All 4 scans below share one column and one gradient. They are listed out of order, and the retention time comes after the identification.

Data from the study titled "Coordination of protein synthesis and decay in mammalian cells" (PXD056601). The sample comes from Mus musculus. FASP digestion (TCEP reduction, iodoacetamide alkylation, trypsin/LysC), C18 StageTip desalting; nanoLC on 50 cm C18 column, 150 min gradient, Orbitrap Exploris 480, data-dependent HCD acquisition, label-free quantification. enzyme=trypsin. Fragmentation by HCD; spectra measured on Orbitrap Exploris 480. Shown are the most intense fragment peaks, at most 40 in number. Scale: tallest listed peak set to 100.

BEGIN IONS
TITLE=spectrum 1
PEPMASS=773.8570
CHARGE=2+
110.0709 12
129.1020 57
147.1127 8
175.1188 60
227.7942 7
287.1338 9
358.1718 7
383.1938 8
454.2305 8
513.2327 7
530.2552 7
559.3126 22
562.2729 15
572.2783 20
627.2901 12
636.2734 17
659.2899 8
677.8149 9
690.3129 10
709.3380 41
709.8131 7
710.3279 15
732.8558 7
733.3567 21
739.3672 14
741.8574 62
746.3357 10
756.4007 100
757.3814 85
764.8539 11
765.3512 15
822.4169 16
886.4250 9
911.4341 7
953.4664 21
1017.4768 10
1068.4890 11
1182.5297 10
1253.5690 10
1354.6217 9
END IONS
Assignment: KTANDMIHAENM(ox)R
Estimated probability: 99%
Identified fragments: 110.0709 H immonium, 175.1188 y1, 287.1338 internal-TAN, 513.2327 b5-17, 530.2552 b5, 572.2783 y5-64, 627.2901 y11-64^2, 636.2734 y5, 659.2899 y11^2, 677.8149 y12-64^2, 709.3380 y6-64, 709.8131 y12^2, 741.8574 p-64^2, 764.8539 p-18^2, 765.3512 p-17^2, 822.4169 y7-64, 886.4250 y7, 911.4341 b8, 953.4664 y8-64, 1017.4768 y8, 1068.4890 y9-64, 1182.5297 y10-64, 1253.5690 y11-64, 1354.6217 y12-64
Recorded at 43.3 min

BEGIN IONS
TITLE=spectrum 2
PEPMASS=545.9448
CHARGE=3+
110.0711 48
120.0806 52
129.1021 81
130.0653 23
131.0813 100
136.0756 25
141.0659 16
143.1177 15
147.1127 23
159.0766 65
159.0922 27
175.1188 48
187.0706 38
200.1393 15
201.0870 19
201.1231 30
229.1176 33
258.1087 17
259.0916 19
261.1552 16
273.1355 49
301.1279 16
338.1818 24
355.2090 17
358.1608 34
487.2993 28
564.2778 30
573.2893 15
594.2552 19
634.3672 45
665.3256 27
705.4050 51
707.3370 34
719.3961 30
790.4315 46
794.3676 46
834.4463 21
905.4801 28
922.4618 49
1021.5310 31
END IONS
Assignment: SAVEEVVKETPEYR
Estimated probability: 99%
Identified fragments: 131.0813 a2, 136.0756 Y immonium, 141.0659 b2-18, 159.0766 b2, 175.1188 y1, 338.1818 y2, 358.1608 internal-VEE, 564.2778 y4, 665.3256 y5, 794.3676 y6, 922.4618 y7, 1021.5310 y8
Recorded at 73.1 min

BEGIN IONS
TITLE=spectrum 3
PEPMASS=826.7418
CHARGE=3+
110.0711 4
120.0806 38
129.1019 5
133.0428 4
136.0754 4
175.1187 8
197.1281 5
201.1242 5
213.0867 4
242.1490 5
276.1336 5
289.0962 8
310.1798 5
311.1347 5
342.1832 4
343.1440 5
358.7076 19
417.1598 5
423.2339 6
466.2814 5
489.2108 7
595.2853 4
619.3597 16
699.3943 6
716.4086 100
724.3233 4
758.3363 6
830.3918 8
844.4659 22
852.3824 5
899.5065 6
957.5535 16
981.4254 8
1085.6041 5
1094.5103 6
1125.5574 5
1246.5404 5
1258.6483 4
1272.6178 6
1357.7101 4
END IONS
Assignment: LSC(cam)QPMLSVDDFQLQPPVTFR
Estimated probability: 99%
Identified fragments: 120.0806 F immonium, 133.0428 C(cam) immonium, 175.1187 y1, 197.1281 internal-PV, 201.1242 b2, 242.1490 internal-QL, 276.1336 internal-FQ, 289.0962 internal-C(cam)Q, 310.1798 y5^2, 342.1832 internal-PML, 343.1440 b3-18, 358.7076 y6^2, 417.1598 internal-SVDD, 423.2339 y3, 489.2108 b4, 619.3597 y5, 716.4086 y6, 830.3918 b7, 844.4659 y7, 957.5535 y8, 1085.6041 y9, 1246.5404 b11
Recorded at 125.4 min

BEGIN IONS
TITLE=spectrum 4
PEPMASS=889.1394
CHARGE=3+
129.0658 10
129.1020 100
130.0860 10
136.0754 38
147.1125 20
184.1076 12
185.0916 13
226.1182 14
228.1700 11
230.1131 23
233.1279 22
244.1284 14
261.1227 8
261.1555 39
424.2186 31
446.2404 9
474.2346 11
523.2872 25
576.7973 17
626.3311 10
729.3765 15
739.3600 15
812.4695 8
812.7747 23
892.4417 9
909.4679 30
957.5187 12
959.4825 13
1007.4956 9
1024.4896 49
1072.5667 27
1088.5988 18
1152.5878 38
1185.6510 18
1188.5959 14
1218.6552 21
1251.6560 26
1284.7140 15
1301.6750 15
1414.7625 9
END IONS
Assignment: GATPYGGVKLEDLIVKDGLTDVYNK
Estimated probability: 99%
Identified fragments: 129.0658 b2, 129.1020 y1-18, 130.0860 y1-17, 136.0754 Y immonium, 147.1125 y1, 228.1700 internal-VK, 230.1131 b3, 233.1279 internal-PY-28, 244.1284 y2-17, 261.1227 internal-PY, 261.1555 y2, 424.2186 y3, 474.2346 internal-PYGGV, 523.2872 y4, 576.7973 y10^2, 626.3311 y11^2, 739.3600 y6, 812.7747 y22^3, 892.4417 y8-17, 909.4679 y8, 1024.4896 y9, 1088.5988 y20^2, 1152.5878 y10, 1188.5959 b12, 1218.6552 y22^2, 1251.6560 y11, 1301.6750 b13, 1414.7625 b14
Recorded at 114.2 min